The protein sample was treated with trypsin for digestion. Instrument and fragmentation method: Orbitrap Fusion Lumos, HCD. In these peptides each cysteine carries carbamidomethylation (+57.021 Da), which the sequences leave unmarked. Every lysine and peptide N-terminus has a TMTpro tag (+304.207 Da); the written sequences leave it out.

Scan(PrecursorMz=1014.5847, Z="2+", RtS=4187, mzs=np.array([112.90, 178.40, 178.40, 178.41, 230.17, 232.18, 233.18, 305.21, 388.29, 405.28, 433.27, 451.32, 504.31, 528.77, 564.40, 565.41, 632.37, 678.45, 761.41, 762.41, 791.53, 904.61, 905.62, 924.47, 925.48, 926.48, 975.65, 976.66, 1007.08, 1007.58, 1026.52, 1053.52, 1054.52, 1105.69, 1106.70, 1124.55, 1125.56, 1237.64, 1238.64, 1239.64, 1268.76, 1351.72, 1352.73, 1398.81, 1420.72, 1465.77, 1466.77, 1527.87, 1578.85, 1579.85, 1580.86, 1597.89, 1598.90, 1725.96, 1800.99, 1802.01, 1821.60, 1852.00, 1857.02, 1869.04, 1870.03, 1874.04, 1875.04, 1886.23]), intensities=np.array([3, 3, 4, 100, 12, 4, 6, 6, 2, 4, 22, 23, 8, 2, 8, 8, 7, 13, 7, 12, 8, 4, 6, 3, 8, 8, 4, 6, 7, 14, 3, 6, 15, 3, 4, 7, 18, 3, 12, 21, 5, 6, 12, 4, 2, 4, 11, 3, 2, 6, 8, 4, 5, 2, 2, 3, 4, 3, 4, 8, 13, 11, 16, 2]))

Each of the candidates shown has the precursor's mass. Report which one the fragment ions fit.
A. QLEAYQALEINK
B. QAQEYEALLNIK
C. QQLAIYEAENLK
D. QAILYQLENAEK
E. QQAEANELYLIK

B, i.e. QAQEYEALLNIK. Matching b and y ions: 3 for A, 14 for B, 5 for C, 4 for D and 5 for E.

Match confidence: 99%
Peak labels: [(305.21, "cleaved tag"), (405.28, "a1"), (433.27, "b1"), (451.32, "y1"), (504.31, "b2"), (564.40, "y2"), (632.37, "b3"), (678.45, "y3"), (761.41, "b4"), (791.53, "y4"), (904.61, "y5"), (924.47, "b5"), (975.65, "y6"), (1053.52, "b6"), (1124.55, "b7"), (1237.64, "b8")]